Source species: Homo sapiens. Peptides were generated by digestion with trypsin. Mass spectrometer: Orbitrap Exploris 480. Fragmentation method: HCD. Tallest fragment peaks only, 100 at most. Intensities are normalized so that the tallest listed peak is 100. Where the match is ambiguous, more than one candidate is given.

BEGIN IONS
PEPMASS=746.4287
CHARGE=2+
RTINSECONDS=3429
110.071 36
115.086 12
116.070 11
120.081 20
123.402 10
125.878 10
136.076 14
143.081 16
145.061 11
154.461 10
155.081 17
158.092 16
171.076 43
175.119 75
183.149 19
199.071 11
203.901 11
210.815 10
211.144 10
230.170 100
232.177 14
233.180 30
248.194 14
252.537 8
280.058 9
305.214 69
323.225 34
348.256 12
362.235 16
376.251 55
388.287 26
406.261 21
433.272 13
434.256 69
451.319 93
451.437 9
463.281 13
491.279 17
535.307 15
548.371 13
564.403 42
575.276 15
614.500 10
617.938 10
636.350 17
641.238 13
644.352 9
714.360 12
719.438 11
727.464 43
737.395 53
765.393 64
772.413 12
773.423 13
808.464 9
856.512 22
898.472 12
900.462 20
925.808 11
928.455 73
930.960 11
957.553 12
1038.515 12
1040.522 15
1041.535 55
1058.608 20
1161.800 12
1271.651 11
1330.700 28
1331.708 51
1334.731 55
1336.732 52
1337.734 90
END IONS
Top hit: (tmtpro)-ETTEYLK(tmtpro) (0.99)
Elemental formula: C55[13C]14H112N10[15N]4O21
Calculated monoisotopic mass: 1490.8478 Da
Precursor mass error: -3.3 ppm
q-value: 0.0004
Order not fixed by the main ion series: none
Matched peaks: imm(Y) 136.076, tag ion 305.214, a1 406.261, b1 434.256, y1 451.319, b2 535.307, y2 564.403, b3 636.350, y3 727.464, a4 737.395, b4 765.393, y4 856.512, a5 900.462, b5 928.455, y5 957.553, b6 1041.535, y6 1058.608